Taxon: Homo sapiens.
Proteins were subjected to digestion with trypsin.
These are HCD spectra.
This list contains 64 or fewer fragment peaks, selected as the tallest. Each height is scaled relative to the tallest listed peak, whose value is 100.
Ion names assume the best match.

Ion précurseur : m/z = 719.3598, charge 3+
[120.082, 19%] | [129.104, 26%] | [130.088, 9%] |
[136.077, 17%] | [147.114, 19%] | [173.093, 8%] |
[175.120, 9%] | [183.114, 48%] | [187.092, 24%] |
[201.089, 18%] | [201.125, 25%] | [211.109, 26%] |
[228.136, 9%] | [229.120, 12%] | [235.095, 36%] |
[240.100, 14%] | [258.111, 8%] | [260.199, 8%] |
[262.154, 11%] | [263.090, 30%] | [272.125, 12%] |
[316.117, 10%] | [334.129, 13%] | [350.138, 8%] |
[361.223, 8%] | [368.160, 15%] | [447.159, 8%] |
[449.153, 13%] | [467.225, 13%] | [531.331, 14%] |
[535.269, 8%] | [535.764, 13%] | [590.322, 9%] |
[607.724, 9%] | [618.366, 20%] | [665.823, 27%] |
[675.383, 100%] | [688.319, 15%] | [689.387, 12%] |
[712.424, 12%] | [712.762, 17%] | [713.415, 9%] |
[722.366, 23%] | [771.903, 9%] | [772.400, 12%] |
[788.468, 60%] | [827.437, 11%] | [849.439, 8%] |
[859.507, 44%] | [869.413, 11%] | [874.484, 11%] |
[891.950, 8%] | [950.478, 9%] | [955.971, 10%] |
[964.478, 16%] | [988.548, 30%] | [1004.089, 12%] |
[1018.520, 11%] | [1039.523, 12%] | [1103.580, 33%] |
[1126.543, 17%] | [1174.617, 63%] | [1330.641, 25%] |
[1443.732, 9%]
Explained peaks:
- 147.114: y1 +K
- 869.413: y7
- 1039.523: y9 +GL
- 1126.543: y10 +S
- 1330.641: y12 +GF
- 665.823: y12++
- 1443.732: y13 +I
- 722.366: y13++
- 771.903: y14++ +V
- 964.478: y17++ +EQQ
- 229.120: b2 +[Acetyl]-SV
- 129.104: y1-H2O
- 130.088: y1-NH3
- 955.971: y17-NH3++
- 211.109: b2-H2O
- 201.125: a2
- 120.082: Imm-F
- 136.077: Imm-Y
- 772.400: y14++ M+1
Match: [Acetyl]-SVEQQVIGFSGLSDDKNYK
Estimated confidence: 0.90
Precursor error: +6.6 ppm | Matched intensity: 27% | Cleavages seen: 8 of 18 | Protein match: BAG family molecular chaperone regulator 5 (BAG5, Q9UL15) | Residues whose order the peaks leave open: S1-V2, E3-Q5, G8-F9, G11-L12, S13-Y18